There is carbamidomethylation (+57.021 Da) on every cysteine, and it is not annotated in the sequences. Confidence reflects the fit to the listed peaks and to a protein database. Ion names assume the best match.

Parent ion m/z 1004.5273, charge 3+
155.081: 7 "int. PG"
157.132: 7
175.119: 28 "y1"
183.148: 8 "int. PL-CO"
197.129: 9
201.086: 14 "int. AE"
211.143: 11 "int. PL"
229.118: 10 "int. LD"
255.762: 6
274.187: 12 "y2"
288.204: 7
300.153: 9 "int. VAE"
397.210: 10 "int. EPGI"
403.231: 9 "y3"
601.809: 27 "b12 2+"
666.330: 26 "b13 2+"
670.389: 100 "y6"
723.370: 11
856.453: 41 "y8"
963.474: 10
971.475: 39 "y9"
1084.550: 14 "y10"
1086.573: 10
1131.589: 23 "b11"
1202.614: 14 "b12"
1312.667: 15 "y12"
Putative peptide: GVAEADHQPLLAELAALDLLDGEPGIEVR [fairly confident, 90%]
Modified residues: none
Molecular formula: C132H215N35O45
Calculated monoisotopic mass: 3010.5611 Da
Cleavages seen: 11 of 28
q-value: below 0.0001
Source protein: CobG (SPO2864, Q5LPI4)
Species: Ruegeria pomeroyi
Precursor neutral mass: 3010.560 Da
Residues the ladder does not order: G1-L11, L14-L17, D18-L19, G22-E23, P24-I26

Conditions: The study's record names Alteromonas macleodii and Ruegeria pomeroyi DSS-3. The sample: strain: DSS-3; material: cells; medium: acetate. The protease here was trypsin. Acquisition instrument: Orbitrap Fusion.